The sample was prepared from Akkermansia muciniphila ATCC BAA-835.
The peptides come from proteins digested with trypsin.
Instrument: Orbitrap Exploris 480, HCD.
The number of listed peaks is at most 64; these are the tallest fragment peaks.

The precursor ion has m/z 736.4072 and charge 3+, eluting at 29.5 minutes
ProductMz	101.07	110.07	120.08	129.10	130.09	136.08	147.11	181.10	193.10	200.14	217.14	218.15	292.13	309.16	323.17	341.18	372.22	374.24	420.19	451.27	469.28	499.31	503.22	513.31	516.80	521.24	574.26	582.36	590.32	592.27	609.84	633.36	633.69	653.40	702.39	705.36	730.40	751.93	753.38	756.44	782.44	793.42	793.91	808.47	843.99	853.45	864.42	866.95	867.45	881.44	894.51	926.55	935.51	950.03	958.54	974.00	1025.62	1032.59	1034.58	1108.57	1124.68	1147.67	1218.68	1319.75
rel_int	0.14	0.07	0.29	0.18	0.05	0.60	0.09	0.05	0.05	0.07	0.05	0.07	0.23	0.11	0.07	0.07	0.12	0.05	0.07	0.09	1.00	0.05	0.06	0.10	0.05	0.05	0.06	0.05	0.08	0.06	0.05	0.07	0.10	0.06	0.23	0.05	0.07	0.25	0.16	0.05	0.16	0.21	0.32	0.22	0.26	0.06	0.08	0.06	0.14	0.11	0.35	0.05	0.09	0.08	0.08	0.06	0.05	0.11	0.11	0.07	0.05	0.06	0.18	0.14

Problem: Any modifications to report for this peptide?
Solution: No reportable modification.

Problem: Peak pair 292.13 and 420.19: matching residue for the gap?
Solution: Gap 128.06: glutamine (Q), residue mass 128.06.

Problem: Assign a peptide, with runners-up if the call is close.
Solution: AGYQTAIVGKWHLEAIPPGAK
Estimated confidence: 99%

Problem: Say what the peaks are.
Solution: 147.11 is y1; 218.15 is y2; 372.22 is y4; 469.28 is y5; 582.36 is y6; 653.40 is y7; 782.44 is y8; 1032.59 is y10; 516.80 is y10(2+); 609.84 is y11(2+); 702.39 is y13(2+); 751.93 is y14(2+); 808.47 is y15(2+); 843.99 is y16(2+); 894.51 is y17(2+); 958.54 is y18(2+); 292.13 is b3; 420.19 is b4; 521.24 is b5; 592.27 is b6; 705.36 is b7; 129.10 is y1-18; 130.09 is y1-17; 200.14 is y2-18; 950.03 is y18-17(2+); 503.22 is b5-18; 574.26 is b6-18; 101.07 is a2; 730.40 is prec-18(3+); 323.17 is internal-PPGA; 110.07 is imm H; 136.08 is imm Y
Looks chimeric with: SGRVLKDAVVVSSGDDFVNIQYTDGVAK, 4+, precursor 735.64. Ions: 374.24 is y4; 513.31 is b5; 590.32 is y6; 753.38 is y7; 756.44 is b7; 881.44 is y8; 926.55 is b9; 1025.62 is b10; 1108.57 is y10; 1124.68 is b11